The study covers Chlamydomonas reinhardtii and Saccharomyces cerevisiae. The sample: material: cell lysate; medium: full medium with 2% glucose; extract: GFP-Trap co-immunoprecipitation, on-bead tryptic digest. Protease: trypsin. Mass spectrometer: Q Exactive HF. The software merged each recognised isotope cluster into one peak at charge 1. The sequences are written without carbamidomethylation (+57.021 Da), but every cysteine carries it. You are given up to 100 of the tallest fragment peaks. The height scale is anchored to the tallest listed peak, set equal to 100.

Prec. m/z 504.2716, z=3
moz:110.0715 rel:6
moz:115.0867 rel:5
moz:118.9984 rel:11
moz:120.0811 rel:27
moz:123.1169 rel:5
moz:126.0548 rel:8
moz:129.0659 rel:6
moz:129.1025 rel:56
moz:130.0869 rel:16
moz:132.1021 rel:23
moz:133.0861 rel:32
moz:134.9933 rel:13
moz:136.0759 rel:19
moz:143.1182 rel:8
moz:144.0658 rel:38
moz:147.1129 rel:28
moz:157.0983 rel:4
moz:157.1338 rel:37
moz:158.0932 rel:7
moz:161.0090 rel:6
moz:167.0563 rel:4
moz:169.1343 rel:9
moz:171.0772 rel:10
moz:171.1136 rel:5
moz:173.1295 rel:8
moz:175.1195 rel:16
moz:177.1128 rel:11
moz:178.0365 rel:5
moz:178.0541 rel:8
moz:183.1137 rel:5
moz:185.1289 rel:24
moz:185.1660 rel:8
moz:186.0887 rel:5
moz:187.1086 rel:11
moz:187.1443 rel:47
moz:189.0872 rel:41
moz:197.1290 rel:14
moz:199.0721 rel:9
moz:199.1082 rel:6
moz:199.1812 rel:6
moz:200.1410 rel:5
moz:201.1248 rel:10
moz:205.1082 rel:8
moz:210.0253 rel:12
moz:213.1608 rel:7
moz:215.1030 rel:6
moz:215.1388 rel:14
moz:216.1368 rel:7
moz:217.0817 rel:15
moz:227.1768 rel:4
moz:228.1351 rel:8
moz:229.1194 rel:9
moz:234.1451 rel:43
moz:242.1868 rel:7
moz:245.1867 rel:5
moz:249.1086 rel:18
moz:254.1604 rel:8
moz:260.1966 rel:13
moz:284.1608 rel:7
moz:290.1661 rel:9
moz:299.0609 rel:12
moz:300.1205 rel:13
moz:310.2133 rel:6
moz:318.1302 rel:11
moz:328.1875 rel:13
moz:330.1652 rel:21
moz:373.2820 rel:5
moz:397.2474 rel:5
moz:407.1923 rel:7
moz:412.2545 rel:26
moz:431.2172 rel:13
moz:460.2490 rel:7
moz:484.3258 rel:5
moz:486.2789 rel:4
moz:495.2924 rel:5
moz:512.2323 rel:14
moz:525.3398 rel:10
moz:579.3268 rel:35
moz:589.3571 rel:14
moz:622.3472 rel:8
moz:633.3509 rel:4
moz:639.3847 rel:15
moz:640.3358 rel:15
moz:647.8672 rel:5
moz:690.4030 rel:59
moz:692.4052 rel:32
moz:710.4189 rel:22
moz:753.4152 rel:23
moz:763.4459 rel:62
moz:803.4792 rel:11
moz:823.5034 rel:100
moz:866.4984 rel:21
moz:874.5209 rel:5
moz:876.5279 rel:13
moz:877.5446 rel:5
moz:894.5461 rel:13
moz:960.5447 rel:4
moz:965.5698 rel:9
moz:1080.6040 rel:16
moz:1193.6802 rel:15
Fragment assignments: 147.1129: y1, 234.1451: y2, 512.2323: y4, 640.3358: y5, 753.4152: y6, 866.4984: y7, 965.5698: y8, 1080.6040: y9, 1193.6802: y10, 647.8672: y11++, 217.0817: b2, 318.1302: b3, 431.2172: b4, 129.1025: y1-H2O, 130.0869: y1-NH3, 216.1368: y2-H2O, 199.0721: b2-H2O, 300.1205: b3-H2O, 189.0872: a2, 328.1875: int LDV, 330.1652: int TLD, 407.1923: int KYD, 136.0759: immonium Y
Proposed peptide: DTTLDVLLKYDSK - 99%
Calculated mass: 1509.7926 Da
Share of listed intensity explained: 29%
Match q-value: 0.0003
From protein: SED5-binding protein 3 (SFB3, P38810)
Position in protein: 575-587
Observed mass: 1509.793 Da